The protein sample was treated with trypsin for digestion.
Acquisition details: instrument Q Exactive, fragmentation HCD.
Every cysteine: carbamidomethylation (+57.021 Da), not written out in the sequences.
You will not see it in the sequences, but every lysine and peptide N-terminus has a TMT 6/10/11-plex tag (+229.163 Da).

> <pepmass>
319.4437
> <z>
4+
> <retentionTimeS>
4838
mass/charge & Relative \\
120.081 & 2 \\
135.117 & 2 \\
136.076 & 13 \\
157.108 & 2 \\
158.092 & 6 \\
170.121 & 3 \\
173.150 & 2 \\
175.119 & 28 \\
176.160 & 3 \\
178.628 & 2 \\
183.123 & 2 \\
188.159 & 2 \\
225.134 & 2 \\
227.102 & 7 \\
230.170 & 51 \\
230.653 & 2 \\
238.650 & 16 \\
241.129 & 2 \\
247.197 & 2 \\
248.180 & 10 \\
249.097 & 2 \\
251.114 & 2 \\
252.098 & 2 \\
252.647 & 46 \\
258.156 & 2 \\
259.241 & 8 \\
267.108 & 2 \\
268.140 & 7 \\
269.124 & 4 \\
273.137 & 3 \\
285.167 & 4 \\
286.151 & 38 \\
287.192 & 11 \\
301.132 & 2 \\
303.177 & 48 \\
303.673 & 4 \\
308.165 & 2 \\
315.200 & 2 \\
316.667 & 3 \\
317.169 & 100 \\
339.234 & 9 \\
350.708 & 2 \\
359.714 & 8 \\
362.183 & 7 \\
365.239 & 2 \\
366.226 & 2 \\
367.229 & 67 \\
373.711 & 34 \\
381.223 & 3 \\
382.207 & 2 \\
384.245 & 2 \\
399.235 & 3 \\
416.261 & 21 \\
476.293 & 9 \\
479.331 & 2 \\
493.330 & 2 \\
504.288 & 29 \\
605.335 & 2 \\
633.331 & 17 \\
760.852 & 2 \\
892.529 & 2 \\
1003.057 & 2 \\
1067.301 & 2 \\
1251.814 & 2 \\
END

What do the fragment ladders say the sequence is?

A neutral mass of 1273.746 Da follows from the precursor at m/z 319.4437 with charge 4+.

y ladder, read from the C-terminal end, beginning with water plus a proton (19.018):
y1 175.119: +156.101 = R
y2 303.177: +128.058 = Q
y3 416.261: +113.084 = L/I
Whole peptide (MH+) minus the last y ion: 858.49 = a gap, not read here

b ions: N-terminus first, starting mass one proton (1.007):
b1 367.229: +366.222 = H with the terminal +229.16
b2 504.288: +137.059 = H
b3 633.331: +129.043 = E

b 633.331 plus y 416.261 differs from the neutral mass plus two protons by 226.17 = tentatively L/I + L/I

Together the steps give HHE(226.17 Da)LQR, with each open stretch written as its mass. L is written for L/I.

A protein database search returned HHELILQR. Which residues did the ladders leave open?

LI weighs 226.168, for the gap of 226.17.
Whole peptide: calculated 1273.746 Da, measured 1273.746.

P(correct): 99%
Peaks accounted for: 157.108 y1-18; 158.092 y1-17; 175.119 y1; 230.170 whole tag; 249.097 int(HE-18); 252.647 b2^2; 267.108 int(HE); 285.167 y2-18; 286.151 y2-17; 303.177 y2; 308.165 b3-18^2; 317.169 b3^2; 339.234 a1; 367.229 b1; 373.711 b4^2; 399.235 y3-17; 416.261 y3; 476.293 a2; 504.288 b2; 605.335 a3; 633.331 b3